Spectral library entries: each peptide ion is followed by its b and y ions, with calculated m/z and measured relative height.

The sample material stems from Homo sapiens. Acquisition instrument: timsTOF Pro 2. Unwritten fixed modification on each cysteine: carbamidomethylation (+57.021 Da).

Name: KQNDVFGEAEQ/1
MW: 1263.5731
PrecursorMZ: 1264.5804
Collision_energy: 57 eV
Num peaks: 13
476.20 81 y4
486.23 51 b4
585.30 74 b5
680.29 46 y6
732.37 100 b6
779.36 30 y7
789.39 69 b7
894.38 47 y8
918.43 74 b8
989.47 69 b9
1008.43 33 y9
1118.51 70 b10
1136.49 31 y10

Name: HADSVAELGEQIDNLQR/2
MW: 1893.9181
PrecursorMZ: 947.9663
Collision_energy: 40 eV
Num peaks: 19
209.10 100 b2
510.23 48 b5
530.30 58 y4
645.33 63 y5
710.31 100 b7
758.42 60 y6
823.39 69 b8
880.42 75 b9
886.47 94 y7
1009.46 84 b10
1015.52 37 y8
1072.54 100 y9
1137.52 66 b11
1185.62 75 y10
1250.60 15 b12
1385.70 51 y12
1484.77 15 y13
1571.80 39 y14
1686.83 34 y15

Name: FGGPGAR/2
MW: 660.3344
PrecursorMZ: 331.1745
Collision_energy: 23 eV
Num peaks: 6
246.16 4 y2
262.12 8 b3
303.18 7 y3
400.23 14 y4
457.25 17 y5
514.27 100 y6

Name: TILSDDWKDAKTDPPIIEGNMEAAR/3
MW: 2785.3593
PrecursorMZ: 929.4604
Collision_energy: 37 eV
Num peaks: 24
600.81 53 y11^2
649.33 77 y12^2
691.32 12 y6
706.85 66 y13^2
745.36 100 b13^2
748.34 46 y7
821.42 50 y15^2
842.41 69 b15^2
856.94 32 y16^2
877.38 64 y8
898.96 68 b16^2
914.45 47 y17^2
955.50 46 b17^2
990.47 38 y9
1071.54 54 y19^2
1074.51 26 b9
1103.55 30 y10
1145.55 9 b10
1186.56 46 y21^2
1200.60 26 y11
1230.08 66 y22^2
1286.62 64 y23^2
1297.66 37 y12
1489.72 11 b13

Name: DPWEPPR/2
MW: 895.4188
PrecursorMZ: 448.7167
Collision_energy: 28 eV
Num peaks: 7
272.17 100 y2
369.22 26 y3
399.17 59 b3
498.27 66 y4
528.21 24 b4
684.35 77 y5
781.40 27 y6

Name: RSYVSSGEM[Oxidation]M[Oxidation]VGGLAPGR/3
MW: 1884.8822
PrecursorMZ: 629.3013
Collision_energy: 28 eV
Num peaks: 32
232.14 21 y2
297.16 15 b5^2
329.19 68 y3
363.72 24 y8^2
400.23 63 y4
407.20 16 b3
433.70 39 b8^2
437.23 25 y9^2
506.27 30 b4
507.22 29 b9^2
510.75 35 y10^2
513.31 29 y5
570.34 27 y6
580.74 27 b10^2
593.30 26 b5
603.78 32 y12^2
627.36 100 y7
630.27 44 b11^2
658.78 65 b12^2
680.34 31 b6
687.29 24 b13^2
690.82 24 y14^2
726.43 53 y8
737.36 18 b7
743.84 28 b14^2
779.36 30 b15^2
866.40 27 b8
873.46 22 y9
1013.44 25 b9
1020.50 25 y10
1160.47 18 b10
1259.54 18 b11

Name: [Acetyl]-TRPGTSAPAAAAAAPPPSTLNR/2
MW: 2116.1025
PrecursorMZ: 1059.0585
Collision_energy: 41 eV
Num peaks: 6
454.24 100 b4
687.38 71 y6
881.45 88 b9
1023.52 59 b11
1094.56 14 b12
1094.60 55 y11

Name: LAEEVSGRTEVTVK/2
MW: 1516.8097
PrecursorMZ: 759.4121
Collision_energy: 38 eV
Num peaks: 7
246.18 85 y2
443.21 73 b4
542.28 47 b5
676.39 75 y6
1075.61 28 y10
1204.65 100 y11
1333.70 49 y12

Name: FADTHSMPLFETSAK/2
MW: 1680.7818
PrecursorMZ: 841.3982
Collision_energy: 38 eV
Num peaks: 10
305.18 100 y3
572.25 31 b5
659.28 38 b6
790.32 30 b7
795.42 50 y7
892.48 14 y8
1023.52 73 y9
1110.55 59 y10
1247.61 52 y11
1276.57 67 b11

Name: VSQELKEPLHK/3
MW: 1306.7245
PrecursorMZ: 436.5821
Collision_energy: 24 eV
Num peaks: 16
284.17 13 y2
315.17 14 b3
376.23 27 y6^2
397.26 17 y3
432.77 56 y7^2
444.21 15 b4
494.31 22 y4
497.29 21 y8^2
561.32 19 y9^2
604.84 100 y10^2
623.35 28 y5
685.39 10 b6
751.45 31 y6
814.43 13 b7
864.53 40 y7
993.57 18 y8